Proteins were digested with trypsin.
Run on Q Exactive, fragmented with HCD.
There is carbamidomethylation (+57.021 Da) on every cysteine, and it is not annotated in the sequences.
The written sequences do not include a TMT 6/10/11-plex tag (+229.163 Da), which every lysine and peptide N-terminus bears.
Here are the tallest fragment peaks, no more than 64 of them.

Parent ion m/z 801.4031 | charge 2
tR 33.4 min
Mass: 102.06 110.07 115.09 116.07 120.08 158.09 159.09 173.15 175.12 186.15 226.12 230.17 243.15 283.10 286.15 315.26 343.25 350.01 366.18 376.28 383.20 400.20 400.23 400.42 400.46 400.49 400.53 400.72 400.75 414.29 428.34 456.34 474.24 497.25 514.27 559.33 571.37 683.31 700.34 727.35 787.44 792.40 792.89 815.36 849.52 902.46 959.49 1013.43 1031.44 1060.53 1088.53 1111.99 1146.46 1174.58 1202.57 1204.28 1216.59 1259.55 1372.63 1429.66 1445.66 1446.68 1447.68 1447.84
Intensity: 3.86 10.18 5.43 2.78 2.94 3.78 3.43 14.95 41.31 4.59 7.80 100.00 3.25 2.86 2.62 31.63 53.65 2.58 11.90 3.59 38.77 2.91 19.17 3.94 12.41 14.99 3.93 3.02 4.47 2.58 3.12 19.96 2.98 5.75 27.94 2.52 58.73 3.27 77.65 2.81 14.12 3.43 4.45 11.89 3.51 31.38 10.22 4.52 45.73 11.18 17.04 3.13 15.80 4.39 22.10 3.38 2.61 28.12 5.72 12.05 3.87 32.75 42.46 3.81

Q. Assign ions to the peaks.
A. {"imm. E": 102.06, "y1-NH3": 158.09, "y1": 175.12, "internal-PQ": 226.12, "intact tag": 230.17, "y2-NH3": 286.15, "a1": 315.26, "b1": 343.25, "y3-NH3": 383.20, "y3": 400.23, "a2": 428.34, "b2": 456.34, "y4-NH3": 497.25, "y4": 514.27, "b3": 571.37, "y6-NH3": 683.31, "y6": 700.34, "b5": 787.44, "parent-H2O^2": 792.40, "parent-NH3^2": 792.89, "y7": 815.36, "b6": 902.46, "b7": 959.49, "y9-H2O": 1013.43, "y9": 1031.44, "a8": 1060.53, "b8": 1088.53, "y10": 1146.46, "a9": 1174.58, "b9": 1202.57, "y11": 1259.55}

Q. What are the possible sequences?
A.
1) LLDSEDGENPQR, almost certain

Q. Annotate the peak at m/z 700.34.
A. The peak at m/z 700.34 is the ion y6, which here means the last 6 residues (GENPQR), charge 1+.

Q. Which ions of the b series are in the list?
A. b1, b2, b3, b5, b6, b7, b8 and b9.

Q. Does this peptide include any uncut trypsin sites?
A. No.

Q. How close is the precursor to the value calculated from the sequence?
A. By calculation the m/z is 801.4021, which means an error of +1.3 ppm.